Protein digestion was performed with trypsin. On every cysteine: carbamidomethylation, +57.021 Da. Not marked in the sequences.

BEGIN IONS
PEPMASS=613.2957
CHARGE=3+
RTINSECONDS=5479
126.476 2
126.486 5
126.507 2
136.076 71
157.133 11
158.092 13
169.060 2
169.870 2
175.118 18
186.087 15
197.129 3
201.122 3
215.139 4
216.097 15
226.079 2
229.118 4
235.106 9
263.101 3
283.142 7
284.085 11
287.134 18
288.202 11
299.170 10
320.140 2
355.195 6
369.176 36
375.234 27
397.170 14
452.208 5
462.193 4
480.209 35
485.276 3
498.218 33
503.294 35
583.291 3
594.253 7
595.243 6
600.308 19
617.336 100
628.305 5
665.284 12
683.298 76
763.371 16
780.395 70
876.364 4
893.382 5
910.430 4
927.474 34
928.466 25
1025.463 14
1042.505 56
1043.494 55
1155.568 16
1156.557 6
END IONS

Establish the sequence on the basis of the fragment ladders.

The precursor m/z of 613.2957 at charge 3+ translates to a neutral mass of 1836.865 Da.

y-ion series, C-terminus onward, starting at 19.018 (water plus a proton):
y1 175.118: +156.100 = R
y2 288.202: +113.084 = L/I
y3 375.234: +87.032 = S
y4 503.294: +128.060 = Q
y5 617.336: +114.042 = N
y6 780.395: +163.059 = Y
y7 927.474: +147.079 = F
y8 1042.505: +115.031 = D
From the last y ion up to MH+: 795.37 = unidentified residues

For the b series, read from the N-terminus and start from a proton (1.007):
b 169.060: +168.053 = unidentified residues
b 284.085: +115.025 = D
b 397.170: +113.085 = L/I
b 498.218: +101.048 = T
b 683.298: +185.080 = a gap (could be A + N, or G + Q, in either order)

Joining the ladders at b 683.298 and y 1042.505: 113.08 = L/I

These steps get as far as (168.053 Da)DLT(185.080 Da)LDFYNQSLR, leaving the gaps open. Any L could be I.

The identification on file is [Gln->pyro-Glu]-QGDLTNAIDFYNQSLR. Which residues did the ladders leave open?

[Gln->pyro-Glu]-QG accounts for the 168.053 gap (calc. 168.053).
NA accounts for the 185.080 gap (calc. 185.080).
Peptide mass: 1836.864 Da (calculated).

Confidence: confident
Peak assignments: {"y1": 175.118, "y2": 288.202, "y3": 375.234, "y4": 503.294, "y5": 617.336, "y6": 780.395, "y7": 927.474, "y8": 1042.505, "y9": 1155.568, "b2": 169.060, "b3": 284.085, "b4": 397.170, "b5": 498.218, "b7": 683.298, "y1-NH3": 158.092, "y4-H2O": 485.276, "y5-NH3": 600.308, "y6-NH3": 763.371, "y7-NH3": 910.430, "y8-NH3": 1025.463, "b5-H2O": 480.209, "b6-H2O": 594.253, "b6-NH3": 595.243, "b7-H2O": 665.284, "a4": 369.176, "internal NA": 186.087, "internal LT-H2O": 197.129, "internal SL": 201.122, "internal LT": 215.139, "internal TN": 216.097, "internal DL": 229.118, "internal DF-CO": 235.106, "internal DF": 263.101, "internal TNA": 287.134, "internal NAI": 299.170, "immonium Y": 136.076}